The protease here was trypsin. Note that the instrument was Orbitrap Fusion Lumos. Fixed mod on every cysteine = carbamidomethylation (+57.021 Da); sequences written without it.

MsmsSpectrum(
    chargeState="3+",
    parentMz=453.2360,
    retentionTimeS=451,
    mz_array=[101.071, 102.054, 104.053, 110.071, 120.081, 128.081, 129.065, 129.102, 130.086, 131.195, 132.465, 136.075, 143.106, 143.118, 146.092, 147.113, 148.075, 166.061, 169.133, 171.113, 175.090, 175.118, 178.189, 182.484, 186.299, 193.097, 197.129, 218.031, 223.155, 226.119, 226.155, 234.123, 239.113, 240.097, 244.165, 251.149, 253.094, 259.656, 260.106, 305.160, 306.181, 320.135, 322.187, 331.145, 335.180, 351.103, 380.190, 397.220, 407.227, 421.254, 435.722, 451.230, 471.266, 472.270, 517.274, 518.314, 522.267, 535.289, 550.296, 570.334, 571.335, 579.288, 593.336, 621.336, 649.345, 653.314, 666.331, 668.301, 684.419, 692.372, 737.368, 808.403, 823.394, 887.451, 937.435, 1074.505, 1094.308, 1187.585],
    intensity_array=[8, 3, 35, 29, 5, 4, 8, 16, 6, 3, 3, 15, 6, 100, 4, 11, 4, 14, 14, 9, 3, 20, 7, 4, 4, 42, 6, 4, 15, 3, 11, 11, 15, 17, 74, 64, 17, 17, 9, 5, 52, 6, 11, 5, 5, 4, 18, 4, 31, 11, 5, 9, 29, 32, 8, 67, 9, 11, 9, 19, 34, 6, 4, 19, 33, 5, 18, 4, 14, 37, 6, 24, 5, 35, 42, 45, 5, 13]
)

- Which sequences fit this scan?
  GILHEAAMQYPK (confident, 99%)

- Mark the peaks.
  101.07 imm Q, 102.05 imm E, 104.05 imm M, 110.07 imm H, 129.10 y_1-H2O, 130.09 y_1-NH3, 136.08 imm Y, 143.12 a_2, 147.11 y_1, 171.11 b_2, 223.16 LH-CO internal, 226.16 y_2-H2O, 244.17 y_2, 251.15 LH internal, 260.11 MQ internal, 331.15 AMQ internal, 380.19 LHE internal, 407.23 y_3, 421.25 b_4, 451.23 LHEA internal, 517.27 y_4-H2O, 535.29 y_4, 550.30 b_5, 593.34 a_6, 621.34 b_6, 666.33 y_5, 692.37 b_7, 737.37 y_6, 808.40 y_7, 937.44 y_8, 1074.51 y_9, 1187.59 y_10